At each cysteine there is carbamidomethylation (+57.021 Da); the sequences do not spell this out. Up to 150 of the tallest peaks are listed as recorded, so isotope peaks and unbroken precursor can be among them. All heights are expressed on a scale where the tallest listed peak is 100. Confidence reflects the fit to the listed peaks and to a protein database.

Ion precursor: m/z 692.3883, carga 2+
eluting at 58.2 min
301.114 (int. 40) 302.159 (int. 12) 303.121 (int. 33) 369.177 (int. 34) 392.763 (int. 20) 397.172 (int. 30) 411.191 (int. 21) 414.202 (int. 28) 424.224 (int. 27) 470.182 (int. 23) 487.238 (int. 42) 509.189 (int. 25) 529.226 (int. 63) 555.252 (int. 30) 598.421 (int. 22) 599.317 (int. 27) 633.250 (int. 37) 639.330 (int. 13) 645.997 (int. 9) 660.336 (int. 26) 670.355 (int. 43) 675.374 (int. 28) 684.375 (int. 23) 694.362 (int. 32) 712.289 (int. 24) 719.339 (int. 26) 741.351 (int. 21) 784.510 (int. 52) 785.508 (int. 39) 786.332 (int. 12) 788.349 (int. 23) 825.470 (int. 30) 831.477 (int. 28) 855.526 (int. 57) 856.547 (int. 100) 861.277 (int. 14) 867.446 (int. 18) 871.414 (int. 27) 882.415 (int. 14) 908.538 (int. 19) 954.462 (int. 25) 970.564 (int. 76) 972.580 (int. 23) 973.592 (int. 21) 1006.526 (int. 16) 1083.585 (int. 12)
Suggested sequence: GNELN[Deamidated]AWILKPK
P(correct): 0.30
Ions assigned:
b3 301.114
y6^2 392.763
b4-NH3 397.172
b4 414.202
b5 529.226
y5 598.421
y6 784.510
y6 isotope 785.508
b7 786.332
b8-NH3 882.415
y8 970.564

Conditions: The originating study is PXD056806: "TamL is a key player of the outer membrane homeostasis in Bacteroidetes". Taxon: Flavobacterium johnsoniae. Experimental condition: medium: CYE medium. Peptides were generated by digestion with trypsin. Instrument used: timsTOF Pro.